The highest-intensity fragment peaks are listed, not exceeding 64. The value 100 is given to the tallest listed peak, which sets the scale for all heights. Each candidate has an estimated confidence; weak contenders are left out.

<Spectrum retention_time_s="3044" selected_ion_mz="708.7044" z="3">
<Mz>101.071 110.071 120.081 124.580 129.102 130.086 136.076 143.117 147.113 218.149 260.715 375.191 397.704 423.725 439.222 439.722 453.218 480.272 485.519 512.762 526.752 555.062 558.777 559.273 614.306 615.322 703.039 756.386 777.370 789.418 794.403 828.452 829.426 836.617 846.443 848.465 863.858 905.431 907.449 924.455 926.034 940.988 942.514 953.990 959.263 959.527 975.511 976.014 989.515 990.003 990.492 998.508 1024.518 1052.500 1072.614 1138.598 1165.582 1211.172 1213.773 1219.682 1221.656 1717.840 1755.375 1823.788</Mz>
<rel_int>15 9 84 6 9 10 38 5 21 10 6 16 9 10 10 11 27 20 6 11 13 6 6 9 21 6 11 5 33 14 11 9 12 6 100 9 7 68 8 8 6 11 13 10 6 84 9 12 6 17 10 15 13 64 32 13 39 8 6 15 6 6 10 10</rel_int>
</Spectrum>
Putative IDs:
  YRFFYQFLLGNERATAK	99%
Modified residues: none; Elemental formula: C101H146N26O25; Calculated monoisotopic mass: 2123.0952 Da; Bond coverage: 10 of 16; Protein match: Vacuolar protein sorting-associated protein 52 homolog (VPS52, Q8N1B4); Species: Homo sapiens; Observed mass: 2123.091 Da
Marked peaks: 101.071 imm Q, 120.081 imm F, 129.102 y1-H2O, 130.086 y1-NH3, 136.076 imm Y, 147.113 y1, 218.149 y2, 423.725 y8(2+), 453.218 b6(2+), 480.272 y9(2+), 526.752 b7(2+), 614.306 b4, 703.039 parent-NH3(3+), 777.370 b5, 789.418 y7, 829.426 y14(2+), 846.443 y8, 905.431 b6, 953.990 b15(2+), 959.527 y9, 989.515 b16(2+), 1052.500 b7, 1072.614 y10, 1165.582 b8, 1219.682 y11, 1717.840 b13-NH3

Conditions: The sample is from Homo sapiens. The protease here was trypsin. Tandem mass spectra were obtained by HCD.